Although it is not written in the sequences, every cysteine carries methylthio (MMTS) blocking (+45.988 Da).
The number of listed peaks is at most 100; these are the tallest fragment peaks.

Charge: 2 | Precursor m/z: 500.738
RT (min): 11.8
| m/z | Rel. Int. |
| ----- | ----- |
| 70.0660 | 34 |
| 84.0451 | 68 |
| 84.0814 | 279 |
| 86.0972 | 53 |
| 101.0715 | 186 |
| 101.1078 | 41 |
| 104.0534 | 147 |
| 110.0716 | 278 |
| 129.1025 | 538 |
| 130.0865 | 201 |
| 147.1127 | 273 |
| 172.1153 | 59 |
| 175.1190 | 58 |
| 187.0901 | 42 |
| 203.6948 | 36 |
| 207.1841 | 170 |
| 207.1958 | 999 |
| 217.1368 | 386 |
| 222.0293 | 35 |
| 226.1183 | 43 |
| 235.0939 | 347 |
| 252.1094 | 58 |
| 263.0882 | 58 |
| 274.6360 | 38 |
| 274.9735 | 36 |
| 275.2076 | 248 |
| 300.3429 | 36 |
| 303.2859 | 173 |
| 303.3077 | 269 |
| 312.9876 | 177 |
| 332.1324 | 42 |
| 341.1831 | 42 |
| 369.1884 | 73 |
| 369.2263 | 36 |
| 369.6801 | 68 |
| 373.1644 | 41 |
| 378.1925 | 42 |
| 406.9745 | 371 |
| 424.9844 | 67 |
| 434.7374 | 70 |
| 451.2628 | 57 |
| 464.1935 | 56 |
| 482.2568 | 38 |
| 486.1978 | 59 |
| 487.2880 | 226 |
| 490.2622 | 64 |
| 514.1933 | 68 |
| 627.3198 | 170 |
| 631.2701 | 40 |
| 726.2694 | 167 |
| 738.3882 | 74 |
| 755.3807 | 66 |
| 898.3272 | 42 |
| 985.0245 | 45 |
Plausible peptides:
- CLNHPDKK - 0.95
PTMs: only the fixed ones
Chemical formula: C41H69N13O12S2
Matched intensity: 40%
Cleavages seen: 4 of 7
Protein match: Ataxin-10 (Atxn10, P28658)
Position in protein: 165-172
Protein's organism: Mus musculus
Termini: one end was not made by the enzyme
Residues whose order the peaks leave open: C1-L2, N3-H4, P5-D6
Ions assigned: 70.0660 -> P immonium, 84.0814 -> K-17 immonium, 86.0972 -> L/I immonium, 101.1078 -> K immonium, 110.0716 -> H immonium, 129.1025 -> y1-18, 130.0865 -> y1-17, 147.1127 -> y1, 235.0939 -> a2, 263.0882 -> b2, 275.2076 -> y2, 341.1831 -> internal PDK, 486.1978 -> a4, 487.2880 -> y4, 514.1933 -> b4, 726.2694 -> b6, 738.3882 -> y6

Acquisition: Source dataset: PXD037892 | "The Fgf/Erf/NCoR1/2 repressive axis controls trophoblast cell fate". Species sampled: Mus musculus. Conditions of this sample: strain: TSGFP trophoblast stem cell line; material: trophoblast stem cells; genotype: Tbl1x-3xFlag overexpression; treatment: PD0325901; dose: 3 µM; extract: anti-FLAG co-immunoprecipitation of nuclear extract, on-bead digest; method: Q Exactive HF. Proteins were proteolysed with trypsin. Fragmentation technique: HCD.